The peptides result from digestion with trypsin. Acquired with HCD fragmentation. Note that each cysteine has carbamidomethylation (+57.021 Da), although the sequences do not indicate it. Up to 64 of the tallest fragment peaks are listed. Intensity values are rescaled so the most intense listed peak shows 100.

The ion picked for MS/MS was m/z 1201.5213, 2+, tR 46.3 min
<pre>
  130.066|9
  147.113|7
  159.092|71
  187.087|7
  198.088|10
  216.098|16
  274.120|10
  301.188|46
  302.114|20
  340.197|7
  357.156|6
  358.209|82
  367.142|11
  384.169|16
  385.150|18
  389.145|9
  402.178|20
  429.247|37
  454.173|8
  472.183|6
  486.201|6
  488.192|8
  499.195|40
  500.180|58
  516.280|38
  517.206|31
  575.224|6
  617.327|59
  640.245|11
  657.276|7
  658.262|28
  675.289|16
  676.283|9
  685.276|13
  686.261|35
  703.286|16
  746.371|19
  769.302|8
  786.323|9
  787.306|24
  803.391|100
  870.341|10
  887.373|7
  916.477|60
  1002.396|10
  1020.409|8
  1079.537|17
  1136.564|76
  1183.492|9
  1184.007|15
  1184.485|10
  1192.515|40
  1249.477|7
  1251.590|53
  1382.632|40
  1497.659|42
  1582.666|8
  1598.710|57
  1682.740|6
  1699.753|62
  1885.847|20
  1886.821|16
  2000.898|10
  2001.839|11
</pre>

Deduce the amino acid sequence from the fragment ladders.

The precursor is at m/z 1201.5213, its charge is 2+, and its neutral mass is 2401.028 Da.

y ladder (C-terminus first), start = water + proton (19.018):
y1 147.113: +128.095 = K
y3 301.188: +154.075 = a gap consistent with G + P
y4 358.209: +57.021 = G
y5 429.247: +71.038 = A
y6 516.280: +87.033 = S
y7 617.327: +101.047 = T
y8 746.371: +129.044 = E
y9 803.391: +57.020 = G
y10 916.477: +113.086 = L/I
y11 1079.537: +163.060 = Y
y12 1136.564: +57.027 = G
y13 1251.590: +115.026 = D
y14 1382.632: +131.042 = M
y15 1497.659: +115.027 = D
y16 1598.710: +101.051 = T
y17 1699.753: +101.043 = T
y18 1885.847: +186.094 = W
Last y -> MH+ (whole peptide): 516.19 = a gap that this step does not resolve

b ions: N-terminus first, starting mass one proton (1.007):
b2 216.098: +215.091 = a gap consistent with N + T, or Q + S
b3 402.178: +186.080 = W
b4 517.206: +115.028 = D
b5 703.286: +186.080 = W
b ion 1020.409: +317.123 = a gap consistent with M + W

Combined: {215.091}WDWTTDMDGYLGETSAG{154.075}K. These steps give only the mass of each gap. Each L may be isoleucine.

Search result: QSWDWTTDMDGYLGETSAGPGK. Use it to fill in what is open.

215.091 = QS (calculated 215.091)
154.075 = PG (calculated 154.074)
Calculated mass 2401.017 Da; observed 2401.028 Da.

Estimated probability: 99%
Fragment ions: 803.39 (y(9)); 358.21 (y(4)); 1136.56 (y(12)); 159.09 (imm. W); 1699.75 (y(17)); 916.48 (y(10)); 617.33 (y(7)); 500.18 (b(4)-17); 1598.71 (y(16)); 1251.59 (y(13)); 301.19 (y(3)); 1497.66 (y(15)); 1382.63 (y(14)); 1192.52 (precursor-18(2+)); 499.20 (b(4)-18); 516.28 (y(6)); 429.25 (y(5)); 686.26 (b(5)-17); 517.21 (b(4)); 787.31 (b(6)-17); 302.11 (internal WD); 1885.85 (y(18)); 402.18 (b(3)); 746.37 (y(8)); 385.15 (b(3)-17); 1079.54 (y(11)); 675.29 (a(5)); 703.29 (b(5)); 384.17 (b(3)-18); 216.10 (b(2)); 685.28 (b(5)-18); 1002.40 (b(8)-18); 198.09 (b(2)-18); 274.12 (internal SW); 786.32 (b(6)-18); 389.15 (internal SWD); 1020.41 (b(8)); 488.19 (internal WDW); 340.20 (y(4)-18); 887.37 (b(7)-18); 147.11 (y(1)); 1682.74 (y(17)-17); 575.22 (internal SWDW)